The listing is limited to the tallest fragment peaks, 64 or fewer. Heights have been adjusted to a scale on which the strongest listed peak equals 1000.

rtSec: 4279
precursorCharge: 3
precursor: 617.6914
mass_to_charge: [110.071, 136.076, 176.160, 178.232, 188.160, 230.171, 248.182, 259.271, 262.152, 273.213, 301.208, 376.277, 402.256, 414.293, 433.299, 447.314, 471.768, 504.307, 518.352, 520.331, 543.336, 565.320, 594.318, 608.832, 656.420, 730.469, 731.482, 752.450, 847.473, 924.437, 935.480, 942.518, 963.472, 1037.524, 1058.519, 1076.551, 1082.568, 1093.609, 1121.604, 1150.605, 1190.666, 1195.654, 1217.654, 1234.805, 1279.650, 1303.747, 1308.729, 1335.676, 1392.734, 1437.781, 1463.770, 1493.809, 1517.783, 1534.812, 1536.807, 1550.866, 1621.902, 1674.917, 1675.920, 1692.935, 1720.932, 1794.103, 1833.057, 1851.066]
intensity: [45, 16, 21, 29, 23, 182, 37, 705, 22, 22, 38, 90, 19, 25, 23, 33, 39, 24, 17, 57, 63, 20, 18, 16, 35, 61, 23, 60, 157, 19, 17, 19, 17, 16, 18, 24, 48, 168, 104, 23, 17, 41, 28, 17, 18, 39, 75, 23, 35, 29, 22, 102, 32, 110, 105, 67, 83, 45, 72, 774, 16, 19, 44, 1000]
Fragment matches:
  376.28 y1 +K(tmt)
  433.30 y2 +G
  520.33 y3 +S
  730.47 y5 +PI
  1082.57 y9
  1195.65 y10 +I
  1308.73 y11 +L
  1437.78 y12 +E
  1550.87 y13 +L
  301.21 b1 +(tmt)-A
  414.29 b2 +L
  543.34 b3 +E
  656.42 b4 +L
  1121.60 b9
  273.21 a1
  1093.61 a9
  1851.07 parent
  230.17 tag ion
Peptide matches: {"(tmt)-ALELIGSGEPISGK(tmt) + a sodium ion in place of a proton (+21.982 Da) (site open)": "uncertain"}
Precursor neutral mass: 1850.052 Da

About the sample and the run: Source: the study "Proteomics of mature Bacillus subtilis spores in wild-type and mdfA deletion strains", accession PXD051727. Origin (species): Bacillus subtilis PY79. Sample details: strain: PY79; material: mature spores; extract: high pH reversed-phase peptide fraction; fraction: 4. Protein cleavage by trypsin. The instrument in this experiment was Orbitrap Fusion.